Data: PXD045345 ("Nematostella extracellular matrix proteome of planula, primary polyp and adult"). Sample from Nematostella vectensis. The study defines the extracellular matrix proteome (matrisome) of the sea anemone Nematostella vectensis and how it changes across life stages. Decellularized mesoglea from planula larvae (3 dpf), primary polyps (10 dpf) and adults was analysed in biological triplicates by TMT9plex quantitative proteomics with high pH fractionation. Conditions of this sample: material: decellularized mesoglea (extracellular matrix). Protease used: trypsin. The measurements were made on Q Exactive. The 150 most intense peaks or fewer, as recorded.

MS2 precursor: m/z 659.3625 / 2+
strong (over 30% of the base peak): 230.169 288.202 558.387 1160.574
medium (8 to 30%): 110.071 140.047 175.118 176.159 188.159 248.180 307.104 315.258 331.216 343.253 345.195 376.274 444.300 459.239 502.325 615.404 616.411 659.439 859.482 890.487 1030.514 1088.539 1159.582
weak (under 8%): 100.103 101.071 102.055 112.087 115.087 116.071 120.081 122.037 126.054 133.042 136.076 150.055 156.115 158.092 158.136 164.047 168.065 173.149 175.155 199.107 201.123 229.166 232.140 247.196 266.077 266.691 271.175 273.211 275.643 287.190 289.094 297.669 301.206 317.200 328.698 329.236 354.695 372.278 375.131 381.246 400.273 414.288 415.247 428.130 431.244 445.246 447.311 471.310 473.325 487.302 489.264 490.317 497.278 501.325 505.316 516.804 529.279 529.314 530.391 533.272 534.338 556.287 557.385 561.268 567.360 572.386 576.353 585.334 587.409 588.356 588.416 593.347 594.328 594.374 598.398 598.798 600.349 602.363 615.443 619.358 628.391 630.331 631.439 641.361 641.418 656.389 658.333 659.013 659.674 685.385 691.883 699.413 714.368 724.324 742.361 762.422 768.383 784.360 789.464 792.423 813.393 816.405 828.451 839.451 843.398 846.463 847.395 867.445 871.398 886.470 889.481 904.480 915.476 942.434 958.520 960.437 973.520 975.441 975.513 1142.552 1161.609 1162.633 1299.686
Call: [+229.1629]-DNPWAEK[+229.1629], 0.90
Modifications: a TMT 6/10/11-plex tag on the N-terminus and a TMT 6/10/11-plex tag on K7
Molecular formula: C54[13C]8H94N12[15N]2O17
Calculated mass: 1316.7130 Da
Mass error: -2.0 ppm
Share of listed intensity explained: 20%
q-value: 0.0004
From protein: Guanine nucleotide-binding protein subunit gamma (NEMVEDRAFT_v1g238752, A7RJI5)
Precursor neutral mass: 1316.710 Da
Ion assignments: [(102.055, "Imm-E"), (230.169, "cleaved tag"), (317.200, "a1"), (345.195, "b1"), (376.274, "y1"), (431.244, "a2"), (459.239, "b2"), (487.302, "y2-H2O"), (505.316, "y2"), (556.287, "b3"), (576.353, "y3"), (742.361, "b4"), (762.422, "y4"), (813.393, "b5"), (859.482, "y5"), (942.434, "b6"), (973.520, "y6")]